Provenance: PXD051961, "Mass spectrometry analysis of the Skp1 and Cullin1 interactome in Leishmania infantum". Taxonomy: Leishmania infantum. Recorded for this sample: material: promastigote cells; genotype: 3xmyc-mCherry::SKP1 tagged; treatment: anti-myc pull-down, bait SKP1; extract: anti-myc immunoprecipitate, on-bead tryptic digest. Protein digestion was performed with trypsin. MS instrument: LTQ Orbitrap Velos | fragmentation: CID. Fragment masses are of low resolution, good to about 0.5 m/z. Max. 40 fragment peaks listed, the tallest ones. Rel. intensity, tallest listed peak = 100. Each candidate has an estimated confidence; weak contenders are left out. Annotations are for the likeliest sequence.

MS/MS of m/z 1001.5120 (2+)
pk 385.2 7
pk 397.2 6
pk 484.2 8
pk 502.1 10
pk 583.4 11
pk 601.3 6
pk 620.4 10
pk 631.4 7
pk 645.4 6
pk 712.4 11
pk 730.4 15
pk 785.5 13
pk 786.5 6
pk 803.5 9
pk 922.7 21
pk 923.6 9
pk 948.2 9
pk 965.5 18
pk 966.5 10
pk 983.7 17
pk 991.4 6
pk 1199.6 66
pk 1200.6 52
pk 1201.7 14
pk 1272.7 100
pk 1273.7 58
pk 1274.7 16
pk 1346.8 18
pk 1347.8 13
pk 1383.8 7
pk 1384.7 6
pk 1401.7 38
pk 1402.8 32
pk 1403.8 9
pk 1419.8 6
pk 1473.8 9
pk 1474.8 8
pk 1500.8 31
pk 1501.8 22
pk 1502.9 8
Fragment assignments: 397.2 y3, 1272.7 y11, 1401.7 y12, 1500.8 y13, 502.1 b5, 601.3 b6, 730.4 b7, 1419.8 b13, 1383.8 y12-18, 385.2 b4-18, 484.2 b5-18, 712.4 b7-18, 583.4 y5 or b6-18, 1273.7 y11+i, 1402.8 y12+i, 1501.8 y13+i
Call: VSDTVVEPYNTTLSVHQL
Confidence: 90%
Modified residues: none | Calculated mass: 2001.0055 Da | Matched intensity: 51% | Bonds covered: 5 of 17 | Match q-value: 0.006 | Precursor neutral mass: 2001.009 Da | Order not fixed by the main ion series: V1-V5, P8-L13, S14-V15, H16-L18